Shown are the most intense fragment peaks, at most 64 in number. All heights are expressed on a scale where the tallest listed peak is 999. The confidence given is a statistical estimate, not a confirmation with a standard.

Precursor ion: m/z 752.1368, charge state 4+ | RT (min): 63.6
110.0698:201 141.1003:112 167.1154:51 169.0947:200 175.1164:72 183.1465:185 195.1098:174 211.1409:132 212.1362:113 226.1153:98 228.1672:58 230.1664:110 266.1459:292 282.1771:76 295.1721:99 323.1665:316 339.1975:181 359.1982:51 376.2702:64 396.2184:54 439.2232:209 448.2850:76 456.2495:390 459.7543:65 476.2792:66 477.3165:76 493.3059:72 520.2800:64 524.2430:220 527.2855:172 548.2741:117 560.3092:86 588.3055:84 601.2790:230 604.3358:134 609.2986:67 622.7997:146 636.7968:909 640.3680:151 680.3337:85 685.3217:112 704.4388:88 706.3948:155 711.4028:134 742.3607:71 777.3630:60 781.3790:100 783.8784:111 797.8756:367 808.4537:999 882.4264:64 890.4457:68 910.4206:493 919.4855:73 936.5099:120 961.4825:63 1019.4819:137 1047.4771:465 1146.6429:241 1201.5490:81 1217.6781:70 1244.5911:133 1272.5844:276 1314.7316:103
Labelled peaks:
mz,ion
175.1164,y1
359.1982,y3
456.2495,y4
527.2855,y5
640.3680,y6
711.4028,y7
808.4537,y8
936.5099,y9
1146.6429,y11
1217.6781,y12
1314.7316,y13
706.3948,y14 2+
609.2986,b3
680.3337,b4
781.3790,b5
910.4206,b6
1047.4771,b7
524.2430,b7 2+
1201.5490,b9
601.2790,b9 2+
1272.5844,b10
636.7968,b10 2+
685.3217,b11 2+
797.8756,b13 2+
439.2232,y4-NH3
396.2184,y8-NH3 2+
919.4855,y9-NH3
459.7543,y9-H2O 2+
882.4264,a6
1019.4819,a7
1244.5911,a10
141.1003,AP-CO internal
167.1154,PP-CO internal
169.0947,AP internal
183.1465,PL-CO internal
195.1098,PP internal
211.1409,PL internal
226.1153,PQ internal
266.1459,APP internal
282.1771,APL internal
323.1665,PPQ internal
339.1975,PLQ internal
476.2792,PPAPL internal
548.2741,PGAPPQ internal
588.3055,PPQPPA internal
604.3358,PPAPLQ internal
110.0698,Imm-H
230.1664,cleaved tag
Possible sequences:
1) [+229.1629]-YSEATEHPGAPPQPPAPLQPALAPPSR - 99%
Chemical formula: C133[13C]4H210N35[15N]O40
Theoretical neutral mass: 3004.5610 Da
Error: -14.2 ppm
Explained intensity: 88%
Cleavages seen: 20 of 26
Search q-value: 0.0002
Species: Mus musculus
Measured neutral mass: 3004.518 Da
Residues the ladder does not order: Y1-E3, P8-G9, P12-Q13, P17-L18, P25-S26

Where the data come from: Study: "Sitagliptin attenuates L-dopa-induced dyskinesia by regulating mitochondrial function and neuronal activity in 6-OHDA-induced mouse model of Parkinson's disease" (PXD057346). Source species: Mus musculus. Conditions of this sample: run type: fraction series; material: striatum; mixed conditions: vehicle + L-dopa and sitagliptin + L-dopa; fraction: fraction 09. The peptides come from proteins digested with trypsin. MS instrument: Orbitrap Exploris 240 | fragmentation: HCD.